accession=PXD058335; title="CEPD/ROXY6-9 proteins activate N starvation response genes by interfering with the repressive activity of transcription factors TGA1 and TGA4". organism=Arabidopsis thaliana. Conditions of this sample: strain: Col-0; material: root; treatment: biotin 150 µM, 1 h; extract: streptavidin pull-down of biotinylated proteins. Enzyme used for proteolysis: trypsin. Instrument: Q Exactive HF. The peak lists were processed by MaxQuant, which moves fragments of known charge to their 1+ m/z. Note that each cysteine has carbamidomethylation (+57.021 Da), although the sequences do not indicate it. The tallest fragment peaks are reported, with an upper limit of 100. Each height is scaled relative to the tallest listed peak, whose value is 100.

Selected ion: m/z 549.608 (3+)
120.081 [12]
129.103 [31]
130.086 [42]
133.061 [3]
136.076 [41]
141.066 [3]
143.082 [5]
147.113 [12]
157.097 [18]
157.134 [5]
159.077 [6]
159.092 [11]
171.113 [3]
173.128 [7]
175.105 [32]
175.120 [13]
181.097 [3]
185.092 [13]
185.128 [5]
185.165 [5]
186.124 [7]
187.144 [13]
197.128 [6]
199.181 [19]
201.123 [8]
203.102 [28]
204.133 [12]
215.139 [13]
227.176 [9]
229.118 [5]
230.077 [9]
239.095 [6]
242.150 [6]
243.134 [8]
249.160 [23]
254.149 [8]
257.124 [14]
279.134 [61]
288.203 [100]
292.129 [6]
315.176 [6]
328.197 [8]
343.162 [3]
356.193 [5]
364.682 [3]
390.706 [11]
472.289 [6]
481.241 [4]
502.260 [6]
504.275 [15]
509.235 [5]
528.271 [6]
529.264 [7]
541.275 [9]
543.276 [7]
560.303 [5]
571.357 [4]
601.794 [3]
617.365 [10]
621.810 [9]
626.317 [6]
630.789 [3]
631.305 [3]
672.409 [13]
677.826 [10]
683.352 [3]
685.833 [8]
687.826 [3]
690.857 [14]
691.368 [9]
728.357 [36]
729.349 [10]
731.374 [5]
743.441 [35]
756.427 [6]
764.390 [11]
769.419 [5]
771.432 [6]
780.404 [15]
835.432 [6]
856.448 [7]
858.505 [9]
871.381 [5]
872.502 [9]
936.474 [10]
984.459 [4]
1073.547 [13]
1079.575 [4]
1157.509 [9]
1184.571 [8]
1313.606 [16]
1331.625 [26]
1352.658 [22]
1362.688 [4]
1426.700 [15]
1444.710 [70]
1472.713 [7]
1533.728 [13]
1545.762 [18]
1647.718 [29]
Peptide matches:
* TTLEEHTAM[Oxidation]ITDIR 0.99
Formula: C68H115N19O26S
Backbone bonds with an ion: 12 of 13
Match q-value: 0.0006
Precursor neutral mass: 1645.802 Da
Residues the ladder does not order: T11-D12
Peak annotations:
m/z 175.105: a2
m/z 175.120: y1
m/z 185.092: b2-18
m/z 203.102: b2
m/z 288.203: y2
m/z 504.275: y4
m/z 509.235: LEEH internal
m/z 528.271: y9-18^2
m/z 601.794: y10^2
m/z 617.365: y5
m/z 764.390: y6
m/z 771.432: y7-64
m/z 835.432: y7
m/z 936.474: y8
m/z 1073.547: y9
m/z 1184.571: y10-18
m/z 1313.606: y11-18
m/z 1331.625: y11
m/z 1426.700: y12-18
m/z 1444.710: y12
m/z 1472.713: b13
m/z 1545.762: y13